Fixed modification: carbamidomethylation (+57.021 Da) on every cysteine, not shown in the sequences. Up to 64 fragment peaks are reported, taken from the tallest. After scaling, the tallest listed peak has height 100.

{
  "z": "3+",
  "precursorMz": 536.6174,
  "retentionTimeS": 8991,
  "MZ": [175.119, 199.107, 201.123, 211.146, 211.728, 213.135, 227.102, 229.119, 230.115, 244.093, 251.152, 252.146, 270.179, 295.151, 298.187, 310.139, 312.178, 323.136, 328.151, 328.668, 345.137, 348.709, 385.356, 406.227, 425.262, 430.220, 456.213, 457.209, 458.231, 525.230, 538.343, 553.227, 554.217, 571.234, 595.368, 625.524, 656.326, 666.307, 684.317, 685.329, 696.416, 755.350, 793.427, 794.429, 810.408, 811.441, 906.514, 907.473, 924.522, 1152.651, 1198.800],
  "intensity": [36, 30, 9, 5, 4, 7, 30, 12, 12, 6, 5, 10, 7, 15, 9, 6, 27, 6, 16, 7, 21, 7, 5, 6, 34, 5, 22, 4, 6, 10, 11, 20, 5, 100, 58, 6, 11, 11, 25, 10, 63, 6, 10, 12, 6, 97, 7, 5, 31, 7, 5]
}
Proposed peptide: PETQDIIDTGLLHR, 99%
Calculated monoisotopic mass: 1606.8315 Da
Matched intensity: 86%
Taxon: Cupriavidus metallidurans
Measured neutral mass: 1606.830 Da
Peptide ends: one end was not made by the enzyme
Ion assignments: {"y1": 175.119, "a2": 199.107, "int. DI-CO": 201.123, "y3 2+": 213.135, "b2": 227.102, "int. DI": 229.119, "int. TQ": 230.115, "int. QD": 244.093, "int. LH": 251.152, "y2-NH3": 295.151, "y5 2+": 298.187, "b3-H2O": 310.139, "y2": 312.178, "b3": 328.151, "y6 2+": 348.709, "y7 2+": 406.227, "y3": 425.262, "b4": 456.213, "y4": 538.343, "b5-H2O": 553.227, "b5-NH3": 554.217, "b5": 571.234, "y5": 595.368, "a6": 656.326, "b6-H2O": 666.307, "b6": 684.317, "y6": 696.416, "y7-H2O": 793.427, "y7-NH3": 794.429, "y7": 811.441, "y8-H2O": 906.514, "y8": 924.522, "y10": 1152.651}

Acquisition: Sample source (organism): Cupriavidus metallidurans CH34. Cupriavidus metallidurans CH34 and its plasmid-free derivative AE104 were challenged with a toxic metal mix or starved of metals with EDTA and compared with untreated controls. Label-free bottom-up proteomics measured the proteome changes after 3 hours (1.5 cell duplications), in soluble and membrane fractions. Sample details: medium: Tris-buffered mineral salt medium with sodium gluconate. Enzymatic digestion was performed using trypsin. Precursors were fragmented using HCD; instrument: Orbitrap Exploris 480.